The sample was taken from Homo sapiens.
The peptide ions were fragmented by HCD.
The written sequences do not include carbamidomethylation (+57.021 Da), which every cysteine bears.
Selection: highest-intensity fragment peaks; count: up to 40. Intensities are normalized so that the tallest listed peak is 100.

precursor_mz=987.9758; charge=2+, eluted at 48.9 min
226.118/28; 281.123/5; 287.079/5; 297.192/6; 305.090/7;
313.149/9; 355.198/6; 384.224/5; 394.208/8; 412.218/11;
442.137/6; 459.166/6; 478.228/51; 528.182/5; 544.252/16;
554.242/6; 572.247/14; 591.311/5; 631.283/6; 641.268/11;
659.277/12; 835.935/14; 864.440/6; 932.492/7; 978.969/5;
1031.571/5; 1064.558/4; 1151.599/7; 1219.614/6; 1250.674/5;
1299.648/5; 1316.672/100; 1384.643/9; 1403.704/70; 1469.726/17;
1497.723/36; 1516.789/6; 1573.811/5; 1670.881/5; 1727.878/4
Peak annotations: 478.228 y4, 591.311 y5, 932.492 y8, 1219.614 y11, 1316.672 y12, 1403.704 y13, 1516.789 y14, 1573.811 y15, 835.935 y16++, 1727.878 y17, 864.440 y17++, 305.090 b3, 459.166 b5, 572.247 b6, 659.277 b7, 1384.643 b14, 1497.723 b15, 1299.648 y12-NH3, 287.079 b3-H2O, 554.242 b6-H2O, 641.268 b7-H2O, 544.252 a6, 631.283 a7, 1469.726 a15, 978.969 p-H2O++, 226.118 internal PQ, 313.149 internal PQS, 355.198 internal PGLS
Suggested sequence: CSGPGLSPGMVRANLPQSF
Probability correct: 99%
Modified residues: only the fixed ones | Calculated monoisotopic mass: 1973.9452 Da | Intensity explained: 87% | Bonds covered: 10 of 18 | Protein match: Filamin-A (FLNA, P21333) | Location: 1453-1471 | Organism: Homo sapiens | Neutral mass: 1973.937 Da | Order not shown by the fragments: C1-S2, G9-V11, R12-N14, P16-F19